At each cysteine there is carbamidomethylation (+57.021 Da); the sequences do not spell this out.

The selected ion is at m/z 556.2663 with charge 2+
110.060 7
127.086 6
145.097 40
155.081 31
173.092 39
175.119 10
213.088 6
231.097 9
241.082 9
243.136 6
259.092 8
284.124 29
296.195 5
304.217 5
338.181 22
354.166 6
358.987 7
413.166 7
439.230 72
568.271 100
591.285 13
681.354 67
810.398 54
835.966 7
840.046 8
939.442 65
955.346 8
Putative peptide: ATEQ[+0.9840]LETYR (0.99)
Monoisotopic mass: 1110.5193 Da | Precursor error: -1.1 ppm | Matched intensity: 89% | Residues whose order the peaks leave open: A1-T2
Matched peaks:
a2	145.097
b2-H2O	155.081
b2	173.092
y1	175.119
int(TE-H2O)	213.088
int(TE)	231.097
int(EQ[+0.9840]-H2O)	241.082
int(Q[+0.9840]L)	243.136
int(EQ[+0.9840])	259.092
b3-H2O	284.124
y2	338.181
b4-H2O	413.166
y3	439.230
y4	568.271
y5	681.354
y6	810.398
y7	939.442

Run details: The analysed material came from Homo sapiens. Proteolytic enzyme: trypsin. Fragment ions were generated by HCD.